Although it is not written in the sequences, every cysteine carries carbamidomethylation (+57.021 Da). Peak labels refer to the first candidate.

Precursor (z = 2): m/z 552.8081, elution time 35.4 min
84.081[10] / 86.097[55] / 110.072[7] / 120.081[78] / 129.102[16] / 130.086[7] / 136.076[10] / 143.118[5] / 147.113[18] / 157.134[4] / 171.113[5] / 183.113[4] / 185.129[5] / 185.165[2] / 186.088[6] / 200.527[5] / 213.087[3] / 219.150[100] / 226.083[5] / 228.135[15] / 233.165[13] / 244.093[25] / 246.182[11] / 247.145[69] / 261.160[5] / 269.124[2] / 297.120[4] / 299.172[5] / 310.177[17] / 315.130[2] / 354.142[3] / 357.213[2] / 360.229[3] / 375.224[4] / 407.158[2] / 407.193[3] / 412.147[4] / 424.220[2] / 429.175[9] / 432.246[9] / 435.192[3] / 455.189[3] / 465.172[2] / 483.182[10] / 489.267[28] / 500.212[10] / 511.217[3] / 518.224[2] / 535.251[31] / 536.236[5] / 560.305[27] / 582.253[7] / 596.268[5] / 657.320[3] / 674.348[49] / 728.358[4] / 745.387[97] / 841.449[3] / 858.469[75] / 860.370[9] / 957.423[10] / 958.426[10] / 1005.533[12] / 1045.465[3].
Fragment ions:
84.081,Imm-K-NH3
86.097,Imm-L/I
120.081,Imm-F
129.102,y1-H2O
130.086,y1-NH3
147.113,y1
157.134,int. IA-CO
185.129,int. IA
186.088,int. AN
219.150,a2
226.083,int. GGE-H2O
233.165,int. FI-CO
244.093,int. GGE
246.182,y2
247.145,b2
261.160,int. FI
299.172,int. IAN
315.130,int. AGGE
357.213,y3-H2O
360.229,b3
375.224,y3
432.246,y4
489.267,y5
560.305,y6
657.320,y7-NH3
674.348,y7
728.358,y8-NH3
745.387,y8
841.449,y9-NH3
858.469,y9
1005.533,y10
Candidate: VFIANAGGEVK - 0.99
Mods: none; Monoisotopic mass: 1103.5975 Da; Mass error: +3.7 ppm; Explained intensity: 78%; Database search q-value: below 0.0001

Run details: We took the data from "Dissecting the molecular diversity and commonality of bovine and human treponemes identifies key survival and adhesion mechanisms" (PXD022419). The digestion used trypsin. MS used: Q Exactive.